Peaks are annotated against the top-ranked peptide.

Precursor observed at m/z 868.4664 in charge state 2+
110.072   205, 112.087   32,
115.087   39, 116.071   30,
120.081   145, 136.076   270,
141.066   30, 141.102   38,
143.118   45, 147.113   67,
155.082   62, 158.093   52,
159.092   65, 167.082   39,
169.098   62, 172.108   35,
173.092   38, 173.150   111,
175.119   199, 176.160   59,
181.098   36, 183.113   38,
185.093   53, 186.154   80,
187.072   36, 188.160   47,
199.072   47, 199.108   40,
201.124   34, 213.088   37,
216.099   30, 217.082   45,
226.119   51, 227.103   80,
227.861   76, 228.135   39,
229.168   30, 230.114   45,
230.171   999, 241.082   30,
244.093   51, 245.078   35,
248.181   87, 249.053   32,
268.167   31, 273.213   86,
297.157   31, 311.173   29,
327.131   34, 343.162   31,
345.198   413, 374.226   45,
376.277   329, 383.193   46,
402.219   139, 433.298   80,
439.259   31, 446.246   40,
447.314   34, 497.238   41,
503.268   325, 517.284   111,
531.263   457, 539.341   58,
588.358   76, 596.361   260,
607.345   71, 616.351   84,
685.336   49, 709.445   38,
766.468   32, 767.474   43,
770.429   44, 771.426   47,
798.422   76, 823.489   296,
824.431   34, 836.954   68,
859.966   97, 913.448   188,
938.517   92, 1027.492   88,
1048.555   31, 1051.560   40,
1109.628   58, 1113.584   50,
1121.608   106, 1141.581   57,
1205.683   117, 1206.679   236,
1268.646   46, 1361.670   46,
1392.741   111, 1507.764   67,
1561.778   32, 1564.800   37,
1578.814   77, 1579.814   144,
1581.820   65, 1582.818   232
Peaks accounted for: [(376.28, "y1"), (539.34, "y2"), (596.36, "y3"), (709.45, "y4"), (766.47, "y5"), (823.49, "y6"), (938.52, "y7"), (1205.68, "y10"), (345.20, "b1"), (402.22, "b2"), (531.26, "b3"), (685.34, "b5"), (798.42, "b6"), (913.45, "b7"), (1027.49, "b9"), (374.23, "a2"), (503.27, "a3"), (770.43, "a6"), (228.14, "internal GGI"), (268.17, "internal PGL"), (343.16, "internal GLDG"), (383.19, "internal PGLD"), (497.24, "internal PGLDGG"), (136.08, "imm(Y)"), (230.17, "whole tag")]
Call: [+229.1629]-DGEPGLDGGIGYK[+229.1629]
Probability correct: 99%
Alternatives: n/a
Formula: C71[13C]8H124N16[15N]2O25
Precursor mass error: -0.7 ppm
Cleavages seen: 11 of 12
From protein: Viking, isoform A (vkg, Q9VMV5)
Location: 789-801
Protein's organism: Drosophila melanogaster
Measured neutral mass: 1734.918 Da

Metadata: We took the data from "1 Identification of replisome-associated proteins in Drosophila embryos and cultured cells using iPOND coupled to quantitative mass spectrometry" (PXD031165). Organism of origin: Drosophila melanogaster. Recorded for this sample: extract: iPOND streptavidin pull-down of EdU-labelled nascent chromatin; multiplexed conditions: EdU pulse and thymidine chase replicates. Proteolytic enzyme: trypsin. Note that fragmentation was by HCD.